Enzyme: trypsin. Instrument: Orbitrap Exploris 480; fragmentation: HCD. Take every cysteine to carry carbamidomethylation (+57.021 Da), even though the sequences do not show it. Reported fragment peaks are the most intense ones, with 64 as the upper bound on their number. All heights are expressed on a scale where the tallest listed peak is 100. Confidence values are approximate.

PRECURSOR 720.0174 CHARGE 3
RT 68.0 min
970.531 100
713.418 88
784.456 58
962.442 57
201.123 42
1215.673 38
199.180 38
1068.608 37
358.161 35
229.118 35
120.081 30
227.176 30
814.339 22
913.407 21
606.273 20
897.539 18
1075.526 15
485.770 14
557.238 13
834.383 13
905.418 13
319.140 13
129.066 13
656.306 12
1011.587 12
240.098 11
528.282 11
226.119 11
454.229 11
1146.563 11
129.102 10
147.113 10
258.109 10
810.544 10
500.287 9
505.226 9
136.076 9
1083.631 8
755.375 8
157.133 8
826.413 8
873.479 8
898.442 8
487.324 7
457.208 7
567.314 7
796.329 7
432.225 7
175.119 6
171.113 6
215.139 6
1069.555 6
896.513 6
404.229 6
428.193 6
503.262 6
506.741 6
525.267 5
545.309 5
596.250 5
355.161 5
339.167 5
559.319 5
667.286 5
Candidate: EQPQMAEVVAIGADITNDEK
Reliability: high, 99%
Close rivals: none in contention
Mods: none
Elemental formula: C90H148N24O35S
Precursor error: +2.0 ppm
Bond coverage: 12 of 19
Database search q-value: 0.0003
Identified fragments:
mz,ion
129.102,y1-H2O
147.113,y1
240.098,b2-H2O
258.109,b2
355.161,b3
428.193,int PQMA
505.226,y4
557.238,int PQMAE
596.250,b5-H2O
606.273,y5
656.306,int PQMAEV
667.286,b6-H2O
796.329,b7-H2O
814.339,b7
834.383,y7
905.418,y8
913.407,b8
962.442,y9
1075.526,y10
1146.563,y11